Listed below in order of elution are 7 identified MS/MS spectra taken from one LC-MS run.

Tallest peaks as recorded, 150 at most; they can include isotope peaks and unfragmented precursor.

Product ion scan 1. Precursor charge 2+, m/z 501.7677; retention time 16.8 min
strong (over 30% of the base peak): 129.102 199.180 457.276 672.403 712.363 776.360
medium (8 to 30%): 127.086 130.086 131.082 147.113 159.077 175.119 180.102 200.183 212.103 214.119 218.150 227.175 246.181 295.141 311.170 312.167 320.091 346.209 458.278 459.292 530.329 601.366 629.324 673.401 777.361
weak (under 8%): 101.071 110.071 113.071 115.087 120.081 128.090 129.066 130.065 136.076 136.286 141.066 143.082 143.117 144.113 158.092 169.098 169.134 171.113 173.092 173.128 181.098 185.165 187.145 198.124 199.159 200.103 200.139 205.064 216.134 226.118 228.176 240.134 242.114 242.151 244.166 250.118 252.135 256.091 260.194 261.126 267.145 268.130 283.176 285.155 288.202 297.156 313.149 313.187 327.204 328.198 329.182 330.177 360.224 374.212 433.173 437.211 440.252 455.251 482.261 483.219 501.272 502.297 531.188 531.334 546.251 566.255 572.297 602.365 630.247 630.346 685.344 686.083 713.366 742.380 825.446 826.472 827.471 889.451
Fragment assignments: 129.102 is y1-H2O, 130.086 is y1-NH3, 147.113 is y1, 199.180 is a2, 200.183 is a2 M+1, 227.175 is b2, 228.176 is b2 M+1, 246.181 is y2, 311.170 is PNV internal, 320.091 is M(ox)GD internal, 360.224 is y3, 374.212 is b3, 433.173 is IM(ox)GD internal, 440.252 is y4-NH3, 457.276 is y4, 458.278 is y4 M+1, 482.261 is b5-CH4SO, 572.297 is y5, 629.324 is y6, 712.363 is y7-CH4SO, 713.366 is y7-CH4SO M+1, 776.360 is y7, 777.361 is y7 M+1, 825.446 is y8-CH4SO, 889.451 is y8
Sequences that fit:
1. IIM(ox)GDPNVK | very strong
Matched intensity: 53%; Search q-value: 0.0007; Stretches of unproven order: none

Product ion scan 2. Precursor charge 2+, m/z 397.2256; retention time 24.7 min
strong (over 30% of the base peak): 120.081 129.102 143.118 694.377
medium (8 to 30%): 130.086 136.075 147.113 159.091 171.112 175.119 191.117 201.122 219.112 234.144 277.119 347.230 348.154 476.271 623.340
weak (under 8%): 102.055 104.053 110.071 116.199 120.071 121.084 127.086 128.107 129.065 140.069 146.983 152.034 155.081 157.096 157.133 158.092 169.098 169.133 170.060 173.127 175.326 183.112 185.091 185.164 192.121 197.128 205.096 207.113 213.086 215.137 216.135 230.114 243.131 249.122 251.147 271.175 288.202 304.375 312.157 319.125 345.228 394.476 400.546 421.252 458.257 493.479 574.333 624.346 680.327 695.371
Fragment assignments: 102.055 is immonium E, 120.081 is immonium F, 121.084 is immonium F M+1, 129.102 is y1-H2O, 130.086 is y1-NH3, 143.118 is a2, 147.113 is y1, 171.112 is b2, 173.127 is LS-CO internal, 183.112 is LS-H2O internal, 191.117 is AF-CO internal, 192.121 is AF-CO internal M+1, 201.122 is LS internal, 216.135 is y2-H2O, 219.112 is AF internal, 234.144 is y2, 249.122 is FE-CO internal, 277.119 is FE internal, 347.230 is y3, 348.154 is AFE internal, 458.257 is y4-H2O, 476.271 is y4, 623.340 is y5, 624.346 is y5 M+1, 694.377 is y6
Sequences that fit:
1. VAFELSK | very strong
Matched intensity: 72%; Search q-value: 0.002; Stretches of unproven order: none

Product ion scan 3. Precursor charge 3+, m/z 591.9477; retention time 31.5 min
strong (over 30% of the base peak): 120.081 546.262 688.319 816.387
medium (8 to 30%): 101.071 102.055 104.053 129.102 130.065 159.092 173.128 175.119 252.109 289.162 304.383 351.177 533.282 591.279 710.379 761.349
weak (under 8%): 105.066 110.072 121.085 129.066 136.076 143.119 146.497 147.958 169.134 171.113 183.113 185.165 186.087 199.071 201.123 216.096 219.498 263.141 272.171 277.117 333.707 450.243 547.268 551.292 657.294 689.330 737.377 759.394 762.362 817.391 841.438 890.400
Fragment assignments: 101.071 is immonium Q, 102.055 is immonium E, 110.072 is immonium H, 120.081 is immonium F, 121.085 is immonium F M+1, 129.066 is GA internal, 159.092 is immonium W, 173.128 is VT-CO internal, 175.119 is y1, 183.113 is VT-H2O internal, 186.087 is QG internal, 201.123 is VT internal, 216.096 is SQ internal, 252.109 is b2, 277.117 is FE internal, 289.162 is y2, 351.177 is b3, 450.243 is b4, 533.282 is b5-H2O, 546.262 is y5, 547.268 is y5 M+1, 551.292 is b5, 657.294 is y6-NH3, 737.377 is b6, 761.349 is y7, 890.400 is y8
Sequences that fit:
1. NHVVTWFESQGAENR | very strong
Matched intensity: 59%; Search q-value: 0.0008; Stretches of unproven order: N1-H2, S9-Q10, G11-E13

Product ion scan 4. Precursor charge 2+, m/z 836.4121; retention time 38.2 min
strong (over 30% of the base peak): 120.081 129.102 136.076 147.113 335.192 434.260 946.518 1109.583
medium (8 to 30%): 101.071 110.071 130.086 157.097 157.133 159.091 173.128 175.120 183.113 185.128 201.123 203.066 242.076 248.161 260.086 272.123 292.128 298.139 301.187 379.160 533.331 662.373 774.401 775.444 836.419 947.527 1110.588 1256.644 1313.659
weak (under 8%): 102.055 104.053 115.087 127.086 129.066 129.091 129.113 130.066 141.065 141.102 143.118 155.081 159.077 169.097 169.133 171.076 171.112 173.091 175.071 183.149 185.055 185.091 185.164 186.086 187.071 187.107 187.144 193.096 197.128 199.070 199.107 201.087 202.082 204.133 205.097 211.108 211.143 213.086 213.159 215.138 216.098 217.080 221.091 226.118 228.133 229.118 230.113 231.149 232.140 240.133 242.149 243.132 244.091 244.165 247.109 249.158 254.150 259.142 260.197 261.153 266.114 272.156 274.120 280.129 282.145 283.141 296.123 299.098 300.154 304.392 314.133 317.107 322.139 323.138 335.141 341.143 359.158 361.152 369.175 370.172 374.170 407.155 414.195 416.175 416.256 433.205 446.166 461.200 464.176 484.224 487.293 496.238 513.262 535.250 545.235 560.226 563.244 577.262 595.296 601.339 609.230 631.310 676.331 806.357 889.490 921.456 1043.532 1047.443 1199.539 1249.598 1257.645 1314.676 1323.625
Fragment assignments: 102.055 is immonium E, 120.081 is immonium F, 129.102 is a2, 130.086 is y1-NH3, 136.076 is immonium Y, 147.113 is y1, 157.097 is b2, 169.097 is VS-H2O internal, 175.071 is DS-CO internal, 185.055 is DS-H2O internal, 187.107 is VS internal, 193.096 is YG-CO internal, 201.123 is EV-CO internal, 203.066 is DS internal, 205.097 is GF internal, 211.108 is EV-H2O internal, 215.138 is LE-CO internal, 221.091 is YG internal, 228.133 is NL internal, 229.118 is EV internal, 242.076 is DSG-H2O internal, 243.132 is LE internal, 248.161 is y2, 260.086 is DSG internal, 272.123 is b3, 274.120 is SGF-H2O internal, 292.128 is SGF internal, 335.192 is y3, 341.143 is b4-H2O, 359.158 is b4, 407.155 is DSGF internal, 414.195 is GNLE internal, 416.175 is b5, 416.256 is y4-H2O, 434.260 is y4, 533.331 is y5, 535.250 is a6, 545.235 is b6-H2O, 563.244 is b6, 662.373 is y6, 775.444 is y7, 889.490 is y8, 946.518 is y9, 947.527 is y9 M+1, 1109.583 is y10, 1110.588 is y10 M+1, 1256.644 is y11, 1257.645 is y11 M+1, 1313.659 is y12
Sequences that fit:
1. GVDSGFYGNLEVVSTK | very strong
Matched intensity: 61%; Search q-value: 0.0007; Stretches of unproven order: G1-V2

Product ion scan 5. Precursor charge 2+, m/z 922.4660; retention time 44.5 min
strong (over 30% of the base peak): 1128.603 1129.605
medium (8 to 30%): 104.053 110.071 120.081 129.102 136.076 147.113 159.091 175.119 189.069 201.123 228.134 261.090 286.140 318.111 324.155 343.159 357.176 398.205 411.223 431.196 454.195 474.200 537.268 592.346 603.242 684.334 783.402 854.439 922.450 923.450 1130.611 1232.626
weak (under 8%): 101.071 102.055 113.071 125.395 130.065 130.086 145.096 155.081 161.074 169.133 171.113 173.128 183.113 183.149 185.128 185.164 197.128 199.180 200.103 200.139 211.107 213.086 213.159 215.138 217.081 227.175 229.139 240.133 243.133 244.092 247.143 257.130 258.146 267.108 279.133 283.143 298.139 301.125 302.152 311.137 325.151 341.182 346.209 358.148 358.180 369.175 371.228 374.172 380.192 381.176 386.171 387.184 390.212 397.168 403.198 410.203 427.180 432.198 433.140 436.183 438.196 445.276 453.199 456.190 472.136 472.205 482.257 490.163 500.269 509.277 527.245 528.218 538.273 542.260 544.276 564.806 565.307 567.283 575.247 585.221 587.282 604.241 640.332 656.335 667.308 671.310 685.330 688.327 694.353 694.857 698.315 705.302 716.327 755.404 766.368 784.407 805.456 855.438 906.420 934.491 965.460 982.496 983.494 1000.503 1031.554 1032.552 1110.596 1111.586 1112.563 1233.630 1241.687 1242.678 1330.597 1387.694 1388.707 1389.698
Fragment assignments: 101.071 is immonium Q, 102.055 is immonium E, 104.053 is immonium M, 120.081 is immonium F, 129.102 is y1-H2O, 130.086 is y1-NH3, 147.113 is y1, 258.146 is a3, 286.140 is b3, 302.152 is LGM internal, 318.111 is GME internal, 324.155 is PPE internal, 325.151 is b4-H2O, 343.159 is b4, 346.209 is y3, 374.172 is MEI internal, 431.196 is LGME internal, 432.198 is LGME internal M+1, 438.196 is PPEN internal, 445.276 is y4, 456.190 is b5-H2O, 474.200 is b5, 537.268 is PPENV internal, 538.273 is PPENV internal M+1, 564.806 is y10++, 565.307 is y10++ M+1, 575.247 is a6, 587.282 is PENVF internal, 592.346 is y5, 603.242 is b6, 604.241 is b6 M+1, 684.334 is PPENVF internal, 698.315 is b7-H2O, 716.327 is b7, 805.456 is y7, 934.491 is y8, 1031.554 is y9, 1032.552 is y9 M+1, 1110.596 is y10-H2O, 1111.586 is y10-NH3, 1128.603 is y10, 1129.605 is y10 M+1, 1130.611 is y10 M+2, 1241.687 is y11
Sequences that fit:
1. GDLGMEIPPENVFVAQK | very strong
Matched intensity: 46%; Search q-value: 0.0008; Stretches of unproven order: G1-L3, N11-V12, A15-Q16

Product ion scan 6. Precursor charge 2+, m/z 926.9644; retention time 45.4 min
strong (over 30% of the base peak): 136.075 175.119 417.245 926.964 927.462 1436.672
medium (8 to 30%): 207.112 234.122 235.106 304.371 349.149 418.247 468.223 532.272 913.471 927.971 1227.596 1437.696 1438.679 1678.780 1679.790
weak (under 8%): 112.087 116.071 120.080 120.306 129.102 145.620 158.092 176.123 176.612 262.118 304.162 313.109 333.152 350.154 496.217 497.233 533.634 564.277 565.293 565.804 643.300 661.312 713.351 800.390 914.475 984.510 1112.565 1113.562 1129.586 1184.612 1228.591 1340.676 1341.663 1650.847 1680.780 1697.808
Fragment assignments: 112.087 is immonium R-NH3, 120.080 is immonium F, 136.075 is immonium Y, 158.092 is y1-NH3, 175.119 is y1, 176.123 is y1 M+1, 207.112 is a2, 234.122 is NF-CO internal, 235.106 is b2, 262.118 is NF internal, 304.162 is y2, 333.152 is ANF internal, 349.149 is b3, 350.154 is b3 M+1, 417.245 is y3, 418.247 is y3 M+1, 468.223 is a4, 496.217 is b4, 532.272 is y4, 565.293 is y9++, 643.300 is y5-H2O, 661.312 is y5, 800.390 is y6-NH3, 913.471 is y7-NH3, 914.475 is y7-NH3 M+1, 926.964 is prec++, 927.462 is prec++ M+1, 927.971 is prec++ M+2, 984.510 is y8-NH3, 1112.565 is y9-NH3, 1113.562 is y9-NH3 M+1, 1129.586 is y9, 1227.596 is y10-NH3, 1228.591 is y10-NH3 M+1, 1340.676 is y11-NH3, 1436.672 is b12, 1678.780 is b14, 1679.790 is b14 M+1, 1680.780 is b14 M+2
Sequences that fit:
1. YANFLDQALREDLER | very strong
Matched intensity: 87%; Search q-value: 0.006; Stretches of unproven order: Y1-A2, L5-D6, Q7-R10

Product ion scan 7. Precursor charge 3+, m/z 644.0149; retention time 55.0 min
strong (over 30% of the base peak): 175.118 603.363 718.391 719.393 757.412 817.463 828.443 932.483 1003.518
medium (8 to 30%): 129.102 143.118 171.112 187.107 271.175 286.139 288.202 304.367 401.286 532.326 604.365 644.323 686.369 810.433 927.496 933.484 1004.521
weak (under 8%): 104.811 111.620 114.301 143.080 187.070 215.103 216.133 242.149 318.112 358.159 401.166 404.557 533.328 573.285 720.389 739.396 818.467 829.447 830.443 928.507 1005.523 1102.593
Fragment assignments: 143.080 is AA internal, 143.118 is AV-CO internal, 171.112 is AV internal, 175.118 is y1, 187.070 is AD internal, 187.107 is DV-CO internal, 215.103 is DV internal, 216.133 is b2, 242.149 is AAV internal, 271.175 is y2-NH3, 286.139 is VAD internal, 288.202 is y2, 318.112 is DAM internal, 358.159 is DEL internal, 401.166 is ADVD internal, 401.286 is y3, 532.326 is y4, 533.328 is y4 M+1, 573.285 is b5, 603.363 is y5, 604.365 is y5 M+1, 686.369 is b6, 718.391 is y6, 719.393 is y6 M+1, 739.396 is b7-H2O, 757.412 is b7, 810.433 is b8-H2O, 817.463 is y7, 818.467 is y7 M+1, 828.443 is b8, 829.447 is b8 M+1, 932.483 is y8, 933.484 is y8 M+1, 1003.518 is y9, 1004.521 is y9 M+1, 1005.523 is y9 M+2, 1102.593 is y10
Sequences that fit:
1. SKDELLAAVADVDAMIIR | very strong
Matched intensity: 89%; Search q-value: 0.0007; Stretches of unproven order: S1-K2, D3-L5

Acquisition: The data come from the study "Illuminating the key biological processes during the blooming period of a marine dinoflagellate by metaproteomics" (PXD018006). Sample source (organism): Prorocentrum donghaiense. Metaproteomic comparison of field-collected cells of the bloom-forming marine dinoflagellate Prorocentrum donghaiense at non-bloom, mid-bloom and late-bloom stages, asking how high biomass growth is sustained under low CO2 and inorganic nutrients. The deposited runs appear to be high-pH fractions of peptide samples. Sample details: material: cells (field phytoplankton); setting: coastal sea, dinoflagellate bloom area; extract: tryptic peptides, high-pH reversed-phase fraction. Protease used: trypsin. Fragmentation: HCD; instrument: Q Exactive HF.